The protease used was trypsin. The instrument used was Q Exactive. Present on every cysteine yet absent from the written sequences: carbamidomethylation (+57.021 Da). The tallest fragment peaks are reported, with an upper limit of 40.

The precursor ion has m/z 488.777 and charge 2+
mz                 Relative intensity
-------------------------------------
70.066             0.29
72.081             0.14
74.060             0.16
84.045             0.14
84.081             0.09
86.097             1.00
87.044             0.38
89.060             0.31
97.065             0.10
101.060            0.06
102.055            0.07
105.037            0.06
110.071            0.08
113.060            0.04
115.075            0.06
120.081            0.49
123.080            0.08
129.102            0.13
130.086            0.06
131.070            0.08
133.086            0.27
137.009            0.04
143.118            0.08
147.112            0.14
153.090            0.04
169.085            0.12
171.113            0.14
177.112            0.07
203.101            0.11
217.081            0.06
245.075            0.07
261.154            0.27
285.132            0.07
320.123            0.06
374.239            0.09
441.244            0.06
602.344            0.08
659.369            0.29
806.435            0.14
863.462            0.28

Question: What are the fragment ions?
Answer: y1 (147.112) | y3 (261.154) | y4 (374.239) | y6 (602.344) | y7 (659.369) | y8 (806.435) | y9 (863.462) | b2 (171.113) | y1-H2O (129.102) | y1-NH3 (130.086) | a2 (143.118) | internal FGD (320.123) | imm K-NH3 (84.081) | imm L/I (86.097) | imm F (120.081)

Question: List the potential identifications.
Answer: LGFGDLIGGK
Match confidence: confident, 99%

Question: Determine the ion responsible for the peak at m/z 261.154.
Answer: The m/z 261.154 peak is y3, meaning the last 3 residues (GGK), charge 1+.

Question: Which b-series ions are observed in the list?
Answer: b2.

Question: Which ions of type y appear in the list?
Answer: y1, y3, y4, y6, y7, y8 and y9.